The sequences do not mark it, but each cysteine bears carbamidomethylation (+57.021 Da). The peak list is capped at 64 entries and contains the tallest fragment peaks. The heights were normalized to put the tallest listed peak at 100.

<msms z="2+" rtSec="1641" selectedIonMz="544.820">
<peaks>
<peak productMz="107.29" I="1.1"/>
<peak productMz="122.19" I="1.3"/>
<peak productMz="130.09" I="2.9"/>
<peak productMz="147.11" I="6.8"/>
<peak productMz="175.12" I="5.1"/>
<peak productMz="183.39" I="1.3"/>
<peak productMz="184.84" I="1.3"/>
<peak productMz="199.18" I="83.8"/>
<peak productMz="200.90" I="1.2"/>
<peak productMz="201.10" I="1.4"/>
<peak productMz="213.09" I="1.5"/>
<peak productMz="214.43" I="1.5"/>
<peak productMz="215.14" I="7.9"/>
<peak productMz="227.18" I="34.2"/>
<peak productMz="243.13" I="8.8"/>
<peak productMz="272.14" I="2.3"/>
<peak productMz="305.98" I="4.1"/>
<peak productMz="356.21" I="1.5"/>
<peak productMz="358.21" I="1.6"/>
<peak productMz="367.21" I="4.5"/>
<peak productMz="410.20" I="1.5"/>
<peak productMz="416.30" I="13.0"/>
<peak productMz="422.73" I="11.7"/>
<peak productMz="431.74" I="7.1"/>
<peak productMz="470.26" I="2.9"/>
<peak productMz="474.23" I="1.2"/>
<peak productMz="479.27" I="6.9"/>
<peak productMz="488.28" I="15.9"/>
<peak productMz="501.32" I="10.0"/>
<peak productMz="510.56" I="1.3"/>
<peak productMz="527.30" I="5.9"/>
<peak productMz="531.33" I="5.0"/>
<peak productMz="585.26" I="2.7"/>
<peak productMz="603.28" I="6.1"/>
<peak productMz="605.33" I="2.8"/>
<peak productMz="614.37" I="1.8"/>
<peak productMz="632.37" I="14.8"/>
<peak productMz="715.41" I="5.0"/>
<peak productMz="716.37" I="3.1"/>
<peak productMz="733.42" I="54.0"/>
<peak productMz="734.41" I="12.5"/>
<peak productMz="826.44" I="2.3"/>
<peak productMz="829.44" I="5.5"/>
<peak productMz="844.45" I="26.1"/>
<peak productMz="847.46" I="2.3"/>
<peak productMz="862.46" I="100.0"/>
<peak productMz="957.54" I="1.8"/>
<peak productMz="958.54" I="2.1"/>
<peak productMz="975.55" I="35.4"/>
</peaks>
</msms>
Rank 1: ILETTDRIK [99%]
Modified residues: none
Chemical formula: C47H85N13O16
Explained intensity: 86%
Cleavages seen: 8 of 8
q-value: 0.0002
Source protein: Aminotransferase (CD630_36640, Q181R8)
Taxon: Clostridioides difficile
Measured neutral mass: 1087.625 Da
Residues whose order the peaks leave open: none
Annotation:
147.11  y1+
416.30  y3+
531.33  y4+
632.37  y5+
733.42  y6+
367.21  y6++
862.46  y7+
431.74  y7++
975.55  y8+
488.28  y8++
227.18  b2+
356.21  b3+
829.44  b7+
130.09  y1-NH3+
614.37  y5-H2O+
715.41  y6-H2O+
358.21  y6-H2O++
844.45  y7-H2O+
422.73  y7-H2O++
957.54  y8-H2O+
479.27  y8-H2O++
199.18  a2+
215.14  int(LE-CO)
243.13  int(LE)
272.14  int(DR)
474.23  int(TTDR)

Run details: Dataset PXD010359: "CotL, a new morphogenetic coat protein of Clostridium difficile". The biological source of the sample is Clostridioides difficile 630. The sample: strain: 630; material: spores; extract: total spore proteins, urea 8 M. Digestion: trypsin. The measurements used Q Exactive HF as the mass spectrometer and HCD for fragmentation.